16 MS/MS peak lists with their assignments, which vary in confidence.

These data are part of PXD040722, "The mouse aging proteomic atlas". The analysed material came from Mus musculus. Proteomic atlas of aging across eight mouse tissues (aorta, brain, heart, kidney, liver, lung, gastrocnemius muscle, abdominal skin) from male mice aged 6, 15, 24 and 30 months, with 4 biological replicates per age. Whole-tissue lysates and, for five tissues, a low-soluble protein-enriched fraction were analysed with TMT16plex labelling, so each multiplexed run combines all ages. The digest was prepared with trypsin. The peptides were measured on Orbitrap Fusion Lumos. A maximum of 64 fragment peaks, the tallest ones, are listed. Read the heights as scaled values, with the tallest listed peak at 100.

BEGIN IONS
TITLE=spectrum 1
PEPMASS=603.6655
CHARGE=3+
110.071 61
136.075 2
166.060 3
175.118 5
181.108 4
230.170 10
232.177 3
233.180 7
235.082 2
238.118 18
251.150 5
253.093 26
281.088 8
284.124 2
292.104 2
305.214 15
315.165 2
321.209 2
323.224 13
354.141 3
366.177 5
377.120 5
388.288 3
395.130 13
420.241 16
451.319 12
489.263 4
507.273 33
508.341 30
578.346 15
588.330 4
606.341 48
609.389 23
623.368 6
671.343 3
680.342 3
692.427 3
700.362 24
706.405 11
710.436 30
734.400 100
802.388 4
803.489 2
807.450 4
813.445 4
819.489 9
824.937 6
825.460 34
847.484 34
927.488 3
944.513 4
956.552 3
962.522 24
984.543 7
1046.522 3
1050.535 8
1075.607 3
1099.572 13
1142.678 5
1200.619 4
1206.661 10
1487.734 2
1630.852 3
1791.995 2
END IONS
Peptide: [TMTpro]-DSVQIHDTTGK[TMTpro]
Confidence in the match: fairly high
Close rivals: -
Ion assignments:
m/z 110.071: immonium H
m/z 251.150: internal IH
m/z 253.093: internal HD
m/z 305.214: cleaved tag
m/z 315.165: internal SVQ
m/z 354.141: internal HDT
m/z 366.177: internal IHD
m/z 420.241: b1
m/z 451.319: y1
m/z 489.263: b2-H2O
m/z 507.273: b2
m/z 508.341: y2
m/z 578.346: a3
m/z 588.330: b3-H2O
m/z 606.341: b3
m/z 609.389: y3
m/z 692.427: y4-H2O
m/z 706.405: a4
m/z 710.436: y4
m/z 734.400: b4
m/z 807.450: y5-H2O
m/z 819.489: a5
m/z 825.460: y5
m/z 847.484: b5
m/z 944.513: y6-H2O
m/z 956.552: a6
m/z 962.522: y6
m/z 984.543: b6
m/z 1075.607: y7
m/z 1099.572: b7
m/z 1200.619: b8

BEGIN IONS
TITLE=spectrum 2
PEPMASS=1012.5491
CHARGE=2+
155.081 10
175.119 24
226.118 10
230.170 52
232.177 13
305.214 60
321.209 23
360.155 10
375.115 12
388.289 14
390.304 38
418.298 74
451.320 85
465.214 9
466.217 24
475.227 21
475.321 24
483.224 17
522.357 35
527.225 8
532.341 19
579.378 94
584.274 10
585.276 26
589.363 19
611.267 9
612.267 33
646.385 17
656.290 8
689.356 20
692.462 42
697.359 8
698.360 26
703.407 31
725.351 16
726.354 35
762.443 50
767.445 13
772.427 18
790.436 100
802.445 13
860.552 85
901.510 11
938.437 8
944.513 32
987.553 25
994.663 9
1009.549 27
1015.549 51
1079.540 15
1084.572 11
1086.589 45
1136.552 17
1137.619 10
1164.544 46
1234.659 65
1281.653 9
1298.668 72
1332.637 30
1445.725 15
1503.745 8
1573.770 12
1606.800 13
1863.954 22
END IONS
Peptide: [+304.2071]-LGGGGGSPGAC[+45.9877]PALGAK[+304.2071]
Confidence in the match: fairly high
Close rivals: -
Ion assignments:
m/z 155.081: internal PG
m/z 226.118: internal PGA
m/z 305.214: cleaved tag
m/z 375.115: internal PGAC[+45.9877]
m/z 390.304: a1
m/z 418.298: b1
m/z 451.320: y1
m/z 475.321: b2
m/z 522.357: y2
m/z 532.341: b3
m/z 579.378: y3
m/z 589.363: b4
m/z 646.385: b5
m/z 692.462: y4
m/z 703.407: b6
m/z 762.443: a7
m/z 772.427: b7-H2O
m/z 790.436: b7
m/z 860.552: y6
m/z 944.513: b9
m/z 987.553: a10
m/z 1009.549: y7
m/z 1015.549: b10
m/z 1136.552: a11
m/z 1164.544: b11
m/z 1234.659: y10
m/z 1332.637: b13
m/z 1445.725: b14
m/z 1573.770: b16
m/z 1606.800: y16

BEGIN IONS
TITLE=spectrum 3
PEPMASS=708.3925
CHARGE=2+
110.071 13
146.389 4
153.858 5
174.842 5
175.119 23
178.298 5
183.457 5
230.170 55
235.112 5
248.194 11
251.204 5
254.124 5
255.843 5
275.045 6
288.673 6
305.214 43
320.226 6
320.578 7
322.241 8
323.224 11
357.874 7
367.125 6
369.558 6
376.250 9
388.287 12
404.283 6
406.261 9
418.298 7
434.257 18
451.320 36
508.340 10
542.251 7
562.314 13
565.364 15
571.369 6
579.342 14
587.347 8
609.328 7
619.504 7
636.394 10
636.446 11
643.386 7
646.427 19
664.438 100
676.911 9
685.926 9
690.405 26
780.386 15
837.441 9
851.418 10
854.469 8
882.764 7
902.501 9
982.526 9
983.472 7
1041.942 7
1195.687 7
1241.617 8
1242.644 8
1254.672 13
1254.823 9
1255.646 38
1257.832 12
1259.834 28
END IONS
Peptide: [TMTpro]-EQW[Dioxidation]AGGK[TMTpro]
Confidence in the match: fairly high
Close rivals: -
Ion assignments:
m/z 305.214: cleaved tag
m/z 406.261: a1
m/z 434.257: b1
m/z 451.320: y1
m/z 508.340: y2
m/z 562.314: b2
m/z 565.364: y3
m/z 636.394: y4
m/z 780.386: b3
m/z 837.441: y5-NH3
m/z 851.418: b4
m/z 854.469: y5
m/z 982.526: y6

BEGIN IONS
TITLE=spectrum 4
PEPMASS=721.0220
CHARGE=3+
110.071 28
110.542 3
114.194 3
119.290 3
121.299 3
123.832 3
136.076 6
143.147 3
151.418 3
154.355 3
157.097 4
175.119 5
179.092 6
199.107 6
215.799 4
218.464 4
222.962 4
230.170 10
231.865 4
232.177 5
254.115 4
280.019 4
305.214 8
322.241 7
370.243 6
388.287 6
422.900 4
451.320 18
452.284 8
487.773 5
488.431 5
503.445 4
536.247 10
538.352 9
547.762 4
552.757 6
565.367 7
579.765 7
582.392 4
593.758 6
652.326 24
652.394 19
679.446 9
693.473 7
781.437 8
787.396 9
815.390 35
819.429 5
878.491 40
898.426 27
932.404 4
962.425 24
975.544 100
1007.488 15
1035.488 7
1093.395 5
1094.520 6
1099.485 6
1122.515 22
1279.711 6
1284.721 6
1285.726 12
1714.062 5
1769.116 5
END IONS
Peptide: [TMTpro]-W[Dioxidation]EYM[Oxidation]HSPPENSK[TMTpro]
Confidence in the match: fairly high
Close rivals: -
Ion assignments:
m/z 110.071: immonium H
m/z 136.076: immonium Y
m/z 305.214: cleaved tag
m/z 451.320: y1
m/z 538.352: y2
m/z 593.758: b6++
m/z 652.326: b2
m/z 652.394: y3
m/z 781.437: y4
m/z 787.396: a3
m/z 815.390: b3
m/z 878.491: y5
m/z 898.426: b4-CH4SO
m/z 962.425: b4
m/z 975.544: y6
m/z 1035.488: b5-CH4SO
m/z 1099.485: b5
m/z 1122.515: b6-CH4SO

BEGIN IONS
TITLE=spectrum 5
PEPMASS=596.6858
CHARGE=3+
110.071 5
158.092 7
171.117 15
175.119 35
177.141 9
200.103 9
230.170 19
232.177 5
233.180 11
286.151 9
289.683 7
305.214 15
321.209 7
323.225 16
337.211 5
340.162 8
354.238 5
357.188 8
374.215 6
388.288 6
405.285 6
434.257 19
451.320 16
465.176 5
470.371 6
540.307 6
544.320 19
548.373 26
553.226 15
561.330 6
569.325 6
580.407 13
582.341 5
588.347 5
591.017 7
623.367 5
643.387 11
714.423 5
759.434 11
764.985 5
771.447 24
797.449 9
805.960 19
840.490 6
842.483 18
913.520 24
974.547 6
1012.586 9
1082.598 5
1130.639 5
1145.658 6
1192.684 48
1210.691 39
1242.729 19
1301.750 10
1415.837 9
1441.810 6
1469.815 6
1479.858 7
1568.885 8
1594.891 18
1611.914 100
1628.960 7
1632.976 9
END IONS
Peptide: no peptide assigned

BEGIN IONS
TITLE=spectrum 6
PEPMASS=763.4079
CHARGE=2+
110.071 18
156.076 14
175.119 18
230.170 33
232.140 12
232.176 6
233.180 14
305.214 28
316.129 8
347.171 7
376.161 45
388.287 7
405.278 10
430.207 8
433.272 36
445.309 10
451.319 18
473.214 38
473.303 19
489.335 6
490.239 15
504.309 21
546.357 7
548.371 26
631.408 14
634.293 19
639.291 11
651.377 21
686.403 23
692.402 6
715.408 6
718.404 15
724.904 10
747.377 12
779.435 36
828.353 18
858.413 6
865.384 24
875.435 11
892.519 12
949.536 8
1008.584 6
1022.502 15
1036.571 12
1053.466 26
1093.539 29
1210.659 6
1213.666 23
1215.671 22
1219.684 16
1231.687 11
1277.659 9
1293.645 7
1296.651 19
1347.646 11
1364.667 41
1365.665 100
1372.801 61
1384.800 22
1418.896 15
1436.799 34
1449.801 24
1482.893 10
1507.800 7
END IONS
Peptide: [TMTpro]-QAFQIGSPW[Dioxidation]R
Confidence in the match: fairly high
Close rivals: -
Ion assignments:
m/z 175.119: y1
m/z 305.214: cleaved tag
m/z 347.171: internal AFQ
m/z 376.161: y2-NH3
m/z 405.278: a1
m/z 433.272: b1
m/z 473.214: y3-NH3
m/z 490.239: y3
m/z 504.309: b2
m/z 634.293: y5
m/z 651.377: b3
m/z 747.377: y6
m/z 779.435: b4
m/z 858.413: y7-NH3
m/z 875.435: y7
m/z 892.519: b5
m/z 949.536: b6
m/z 1008.584: a7
m/z 1022.502: y8
m/z 1036.571: b7
m/z 1093.539: y9

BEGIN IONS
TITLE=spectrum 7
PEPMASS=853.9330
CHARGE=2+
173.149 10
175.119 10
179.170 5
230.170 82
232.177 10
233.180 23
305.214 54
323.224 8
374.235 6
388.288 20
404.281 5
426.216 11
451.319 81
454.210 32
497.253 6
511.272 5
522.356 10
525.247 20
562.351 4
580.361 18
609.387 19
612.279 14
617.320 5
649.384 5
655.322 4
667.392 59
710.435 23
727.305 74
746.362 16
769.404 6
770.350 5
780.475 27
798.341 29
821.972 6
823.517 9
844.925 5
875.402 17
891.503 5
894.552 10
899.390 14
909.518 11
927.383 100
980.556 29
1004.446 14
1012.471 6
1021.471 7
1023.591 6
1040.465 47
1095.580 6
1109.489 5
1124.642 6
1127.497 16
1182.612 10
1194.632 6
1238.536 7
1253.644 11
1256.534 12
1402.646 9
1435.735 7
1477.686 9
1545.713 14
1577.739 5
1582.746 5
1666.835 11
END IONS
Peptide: [+304.2071]-C[+45.9877]ASDAEISEK[+304.2071]
Confidence in the match: fairly high
Close rivals: -
Ion assignments:
m/z 305.214: cleaved tag
m/z 426.216: a1
m/z 451.319: y1
m/z 454.210: b1
m/z 497.253: a2
m/z 525.247: b2
m/z 562.351: y2-H2O
m/z 580.361: y2
m/z 612.279: b3
m/z 649.384: y3-H2O
m/z 667.392: y3
m/z 727.305: b4
m/z 770.350: a5
m/z 780.475: y4
m/z 798.341: b5
m/z 844.925: parent-H2O++
m/z 891.503: y5-H2O
m/z 899.390: a6
m/z 909.518: y5
m/z 927.383: b6
m/z 980.556: y6
m/z 1012.471: a7
m/z 1040.465: b7
m/z 1095.580: y7
m/z 1109.489: b8-H2O
m/z 1127.497: b8
m/z 1182.612: y8
m/z 1238.536: b9-H2O
m/z 1253.644: y9
m/z 1256.534: b9

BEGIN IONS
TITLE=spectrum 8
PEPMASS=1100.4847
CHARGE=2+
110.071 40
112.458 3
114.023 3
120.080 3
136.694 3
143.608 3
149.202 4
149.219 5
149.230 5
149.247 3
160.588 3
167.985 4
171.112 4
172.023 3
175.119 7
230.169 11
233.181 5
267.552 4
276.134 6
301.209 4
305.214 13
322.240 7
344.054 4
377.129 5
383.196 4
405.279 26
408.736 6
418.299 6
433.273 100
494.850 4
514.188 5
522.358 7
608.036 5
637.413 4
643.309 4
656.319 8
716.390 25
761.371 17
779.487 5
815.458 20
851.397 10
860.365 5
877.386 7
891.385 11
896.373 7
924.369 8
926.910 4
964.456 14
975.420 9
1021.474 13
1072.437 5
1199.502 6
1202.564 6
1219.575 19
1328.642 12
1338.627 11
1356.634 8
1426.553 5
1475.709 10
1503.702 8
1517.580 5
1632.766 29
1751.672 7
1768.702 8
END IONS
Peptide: [+304.2071]-QPGEVC[+45.9877]GPTHFQC[+45.9877]VSTN
Confidence in the match: medium
Close rivals: -
Ion assignments:
m/z 110.071: immonium H
m/z 120.080: immonium F
m/z 276.134: internal FQ
m/z 305.214: cleaved tag
m/z 377.129: internal QC[+45.9877]V
m/z 405.279: a1
m/z 433.273: b1
m/z 716.390: b4
m/z 815.458: b5
m/z 964.456: b6
m/z 975.420: b15-NH3++
m/z 1021.474: b7
m/z 1219.575: b9
m/z 1328.642: a10
m/z 1338.627: b10-H2O
m/z 1356.634: b10
m/z 1475.709: a11
m/z 1503.702: b11

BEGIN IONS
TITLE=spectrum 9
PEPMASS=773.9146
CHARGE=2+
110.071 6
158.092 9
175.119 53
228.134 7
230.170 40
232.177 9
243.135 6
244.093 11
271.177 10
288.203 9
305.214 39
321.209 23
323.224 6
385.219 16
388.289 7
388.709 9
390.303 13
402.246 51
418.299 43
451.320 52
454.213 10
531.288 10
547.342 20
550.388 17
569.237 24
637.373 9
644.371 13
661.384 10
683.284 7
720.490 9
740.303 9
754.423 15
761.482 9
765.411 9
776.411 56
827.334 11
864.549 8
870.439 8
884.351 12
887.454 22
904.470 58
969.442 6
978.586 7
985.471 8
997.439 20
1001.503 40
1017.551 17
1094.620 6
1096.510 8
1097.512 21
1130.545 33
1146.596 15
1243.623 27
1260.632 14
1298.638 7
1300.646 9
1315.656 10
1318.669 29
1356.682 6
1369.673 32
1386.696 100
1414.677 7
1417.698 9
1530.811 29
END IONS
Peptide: [+304.2071]-C[+45.9877]DNGSGLVK[+304.2071]
Confidence in the match: fairly high
Close rivals: -
Ion assignments:
m/z 305.214: cleaved tag
m/z 451.320: y1
m/z 454.213: b1
m/z 550.388: y2
m/z 569.237: b2
m/z 683.284: b3
m/z 720.490: y4
m/z 740.303: b4
m/z 827.334: b5
m/z 864.549: y6
m/z 884.351: b6
m/z 969.442: a7
m/z 978.586: y7
m/z 997.439: b7
m/z 1096.510: b8

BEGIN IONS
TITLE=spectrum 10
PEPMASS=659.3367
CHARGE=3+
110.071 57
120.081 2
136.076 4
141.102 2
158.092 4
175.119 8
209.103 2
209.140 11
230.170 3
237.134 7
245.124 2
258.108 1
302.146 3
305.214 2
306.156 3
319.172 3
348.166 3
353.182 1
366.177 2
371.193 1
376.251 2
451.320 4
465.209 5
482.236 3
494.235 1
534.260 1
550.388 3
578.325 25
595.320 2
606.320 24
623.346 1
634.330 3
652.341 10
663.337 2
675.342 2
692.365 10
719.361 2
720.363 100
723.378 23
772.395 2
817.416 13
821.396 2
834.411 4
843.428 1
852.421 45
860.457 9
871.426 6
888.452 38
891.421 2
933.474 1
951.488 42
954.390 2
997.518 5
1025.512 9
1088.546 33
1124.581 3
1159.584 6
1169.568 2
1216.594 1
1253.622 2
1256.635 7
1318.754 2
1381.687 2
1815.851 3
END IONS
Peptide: [TMTpro]-D[Dehydrated]GFNPAHVEAGLYGSR
Confidence in the match: fairly high
Close rivals: -
Ion assignments:
m/z 110.071: immonium H
m/z 120.081: immonium F
m/z 136.076: immonium Y
m/z 158.092: y1-NH3
m/z 175.119: y1
m/z 209.103: internal AH
m/z 209.140: internal HV-CO
m/z 237.134: internal HV
m/z 245.124: y2-NH3
m/z 258.108: internal EAG
m/z 302.146: y3-NH3
m/z 305.214: cleaved tag
m/z 306.156: internal PAH
m/z 319.172: y3
m/z 348.166: internal HVE-H2O
m/z 366.177: internal HVE
m/z 371.193: internal EAGL
m/z 465.209: y4-NH3
m/z 482.236: y4
m/z 578.325: a3
m/z 595.320: y5
m/z 606.320: b3
m/z 634.330: y6-H2O
m/z 652.341: y6
m/z 692.365: a4
m/z 720.363: b4
m/z 723.378: y7
m/z 817.416: b5
m/z 834.411: y8-H2O
m/z 852.421: y8
m/z 860.457: a6
m/z 871.426: b6-NH3
m/z 888.452: b6
m/z 933.474: y9-H2O
m/z 951.488: y9
m/z 997.518: a7
m/z 1025.512: b7
m/z 1088.546: y10
m/z 1124.581: b8
m/z 1159.584: y11
m/z 1253.622: b9
m/z 1256.635: y12
m/z 1381.687: b11

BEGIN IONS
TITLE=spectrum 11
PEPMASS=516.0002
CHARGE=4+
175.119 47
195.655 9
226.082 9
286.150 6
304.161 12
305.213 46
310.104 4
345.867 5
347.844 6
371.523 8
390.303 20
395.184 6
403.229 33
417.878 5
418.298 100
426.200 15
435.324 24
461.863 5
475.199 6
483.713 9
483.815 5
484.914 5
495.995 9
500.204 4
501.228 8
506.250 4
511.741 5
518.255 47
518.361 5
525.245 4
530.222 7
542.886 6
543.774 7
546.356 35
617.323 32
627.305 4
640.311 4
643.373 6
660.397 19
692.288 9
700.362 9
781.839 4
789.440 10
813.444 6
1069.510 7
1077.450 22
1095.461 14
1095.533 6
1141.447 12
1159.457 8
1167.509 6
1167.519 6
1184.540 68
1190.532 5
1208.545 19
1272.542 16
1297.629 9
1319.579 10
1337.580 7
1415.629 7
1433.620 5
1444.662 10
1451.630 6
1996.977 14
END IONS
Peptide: [TMTpro]-LQNEIEDLM[Oxidation]VDVER plus a calcium ion in place of two protons (+37.947 Da), site not determined
Confidence in the match: fairly high
Close rivals: -
Ion assignments:
m/z 175.119: y1
m/z 286.150: y2-H2O
m/z 304.161: y2
m/z 305.213: cleaved tag
m/z 390.303: a1
m/z 403.229: y3
m/z 418.298: b1
m/z 501.228: y4-NH3
m/z 511.741: parent-NH3++++
m/z 518.255: y4
m/z 518.361: a2
m/z 546.356: b2
m/z 617.323: y5
m/z 643.373: b3-NH3
m/z 660.397: b3
m/z 692.288: y11-H2O++
m/z 700.362: y6-CH4SO
m/z 789.440: b4
m/z 813.444: y7-CH4SO
m/z 1069.510: b6
m/z 1095.461: y9-CH4SO
m/z 1141.447: y9-H2O
m/z 1159.457: y9
m/z 1167.519: b7-NH3
m/z 1184.540: b7
m/z 1208.545: y10-CH4SO
m/z 1272.542: y10
m/z 1297.629: b8
m/z 1337.580: y11-CH4SO
m/z 1444.662: b9
m/z 1451.630: y12-CH4SO

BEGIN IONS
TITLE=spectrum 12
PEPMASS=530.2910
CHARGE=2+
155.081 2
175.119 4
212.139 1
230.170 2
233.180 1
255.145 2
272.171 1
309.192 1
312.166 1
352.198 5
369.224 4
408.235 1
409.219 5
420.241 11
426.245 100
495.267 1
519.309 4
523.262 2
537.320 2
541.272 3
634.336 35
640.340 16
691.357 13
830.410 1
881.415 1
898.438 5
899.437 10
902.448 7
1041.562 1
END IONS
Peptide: [TMTpro]-DVN[Deamidated]GPPR
Confidence in the match: high
Close rivals: -
Ion assignments:
m/z 155.081: internal GP
m/z 175.119: y1
m/z 255.145: y2-NH3
m/z 272.171: y2
m/z 352.198: y3-NH3
m/z 369.224: y3
m/z 408.235: y4-H2O
m/z 409.219: y4-NH3
m/z 420.241: b1
m/z 426.245: y4
m/z 519.309: b2
m/z 541.272: y5
m/z 634.336: b3
m/z 640.340: y6
m/z 691.357: b4

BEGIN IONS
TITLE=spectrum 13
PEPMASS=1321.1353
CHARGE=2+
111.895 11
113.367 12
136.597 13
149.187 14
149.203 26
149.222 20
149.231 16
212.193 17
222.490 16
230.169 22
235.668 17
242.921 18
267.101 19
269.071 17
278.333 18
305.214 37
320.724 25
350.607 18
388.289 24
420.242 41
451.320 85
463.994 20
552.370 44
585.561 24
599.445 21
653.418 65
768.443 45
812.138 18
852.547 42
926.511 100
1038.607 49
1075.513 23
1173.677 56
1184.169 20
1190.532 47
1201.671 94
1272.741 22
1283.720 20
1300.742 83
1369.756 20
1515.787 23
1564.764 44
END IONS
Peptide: [+304.2071]-DK[+304.2071]GEYVC[+45.9877]DC[+45.9877]GTDTTK[+304.2071] isolated at M+2
Confidence in the match: fairly high
Close rivals: -
Ion assignments:
m/z 305.214: cleaved tag
m/z 420.242: b1
m/z 451.320: y1
m/z 552.370: y2
m/z 653.418: y3
m/z 768.443: y4
m/z 852.547: b2
m/z 926.511: y6
m/z 1038.607: b4
m/z 1075.513: y7
m/z 1173.677: a5
m/z 1190.532: y8
m/z 1201.671: b5
m/z 1272.741: a6
m/z 1283.720: b6-NH3
m/z 1300.742: b6
m/z 1564.764: b8

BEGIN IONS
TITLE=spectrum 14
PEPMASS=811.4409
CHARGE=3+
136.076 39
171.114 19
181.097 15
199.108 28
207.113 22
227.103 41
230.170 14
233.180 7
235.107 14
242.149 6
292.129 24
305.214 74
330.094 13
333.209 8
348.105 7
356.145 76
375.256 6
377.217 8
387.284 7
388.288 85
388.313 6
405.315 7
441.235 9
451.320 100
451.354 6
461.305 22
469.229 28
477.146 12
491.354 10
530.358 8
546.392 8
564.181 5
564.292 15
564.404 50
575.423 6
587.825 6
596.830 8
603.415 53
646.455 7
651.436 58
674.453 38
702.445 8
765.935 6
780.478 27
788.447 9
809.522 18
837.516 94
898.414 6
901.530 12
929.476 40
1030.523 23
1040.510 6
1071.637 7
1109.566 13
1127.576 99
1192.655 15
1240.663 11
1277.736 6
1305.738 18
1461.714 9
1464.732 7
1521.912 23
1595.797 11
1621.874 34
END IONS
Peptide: YAGLK[+304.2071]PEELPTC[+45.9877]ESLK[+304.2071]
Confidence in the match: fairly high
Close rivals: -
Ion assignments:
m/z 136.076: immonium Y
m/z 171.114: internal GL
m/z 181.097: internal PT-H2O
m/z 199.108: internal PT
m/z 207.113: a2
m/z 227.103: internal PE
m/z 235.107: b2
m/z 242.149: internal AGL
m/z 292.129: b3
m/z 305.214: cleaved tag
m/z 330.094: internal PTC[+45.9877]-H2O
m/z 348.105: internal PTC[+45.9877]
m/z 356.145: internal PEE
m/z 441.235: internal ELPT
m/z 451.320: y1
m/z 469.229: internal PEEL
m/z 477.146: internal PTC[+45.9877]E
m/z 546.392: y2-H2O
m/z 564.181: internal PTC[+45.9877]ES
m/z 564.292: y7++
m/z 564.404: y2
m/z 587.825: b8-H2O++
m/z 596.830: b8++
m/z 603.415: internal GLK[+304.2071]
m/z 651.436: y3
m/z 674.453: internal AGLK[+304.2071]
m/z 780.478: y4
m/z 788.447: internal K[+304.2071]PEE
m/z 809.522: a5
m/z 837.516: b5
m/z 929.476: y5
m/z 1030.523: y6
m/z 1109.566: y7-H2O
m/z 1127.576: y7
m/z 1192.655: b8
m/z 1240.663: y8
m/z 1277.736: a9
m/z 1305.738: b9
m/z 1595.797: y11

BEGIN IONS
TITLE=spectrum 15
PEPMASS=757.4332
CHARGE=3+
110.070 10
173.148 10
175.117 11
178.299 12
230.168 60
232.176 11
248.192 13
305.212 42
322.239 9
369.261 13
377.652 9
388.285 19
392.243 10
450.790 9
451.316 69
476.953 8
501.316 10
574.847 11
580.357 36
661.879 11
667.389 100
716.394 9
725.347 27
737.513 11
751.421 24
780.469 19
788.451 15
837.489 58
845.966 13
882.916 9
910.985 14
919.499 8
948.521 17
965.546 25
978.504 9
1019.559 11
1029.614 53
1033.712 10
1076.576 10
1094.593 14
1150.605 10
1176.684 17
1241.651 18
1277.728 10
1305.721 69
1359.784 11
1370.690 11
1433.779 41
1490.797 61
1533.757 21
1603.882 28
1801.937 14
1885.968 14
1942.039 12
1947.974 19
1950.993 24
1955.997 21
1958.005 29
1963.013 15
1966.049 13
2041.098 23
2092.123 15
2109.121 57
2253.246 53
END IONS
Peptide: [TMTpro]-K[TMTpro]YEFEQGLSEK[TMTpro]
Confidence in the match: high
Close rivals: -
Ion assignments:
m/z 305.212: cleaved tag
m/z 369.261: b1++
m/z 450.790: b2++
m/z 451.316: y1
m/z 580.357: y2
m/z 667.389: y3
m/z 737.513: b1
m/z 751.421: parent-H2O+++
m/z 780.469: y4
m/z 837.489: y5
m/z 845.966: b9++
m/z 948.521: y6-NH3
m/z 965.546: y6
m/z 1029.614: b3
m/z 1076.576: y7-H2O
m/z 1094.593: y7
m/z 1176.684: b4
m/z 1241.651: y8
m/z 1277.728: a5
m/z 1305.721: b5
m/z 1370.690: y9
m/z 1433.779: b6
m/z 1490.797: b7
m/z 1533.757: y10
m/z 1603.882: b8
m/z 1801.937: b10-H2O

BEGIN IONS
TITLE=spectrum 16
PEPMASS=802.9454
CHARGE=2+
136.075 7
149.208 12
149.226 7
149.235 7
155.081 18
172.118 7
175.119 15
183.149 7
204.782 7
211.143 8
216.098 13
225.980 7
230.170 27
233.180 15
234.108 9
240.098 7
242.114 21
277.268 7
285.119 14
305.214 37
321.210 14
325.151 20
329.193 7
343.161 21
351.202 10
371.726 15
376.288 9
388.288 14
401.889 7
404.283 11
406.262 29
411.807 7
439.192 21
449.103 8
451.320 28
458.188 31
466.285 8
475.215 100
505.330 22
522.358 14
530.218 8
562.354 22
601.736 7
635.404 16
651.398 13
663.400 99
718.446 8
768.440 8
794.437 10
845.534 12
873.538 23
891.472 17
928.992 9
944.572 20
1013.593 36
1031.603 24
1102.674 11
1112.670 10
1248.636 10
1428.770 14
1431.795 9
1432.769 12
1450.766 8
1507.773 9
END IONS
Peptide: [TMTpro]-TVGTPIASVPGSTN
Confidence in the match: high
Close rivals: -
Ion assignments:
m/z 155.081: internal PG
m/z 183.149: internal PI-CO
m/z 211.143: internal PI
m/z 216.098: y2-H2O
m/z 234.108: y2
m/z 242.114: internal PGS
m/z 305.214: cleaved tag
m/z 343.161: internal PGST
m/z 406.262: b1
m/z 458.188: y5-NH3
m/z 475.215: y5
m/z 505.330: b2
m/z 562.354: b3
m/z 635.404: a4
m/z 663.400: b4
m/z 794.437: parent-NH3++
m/z 873.538: b6
m/z 944.572: b7
m/z 1013.593: b8-H2O
m/z 1031.603: b8
m/z 1112.670: b9-H2O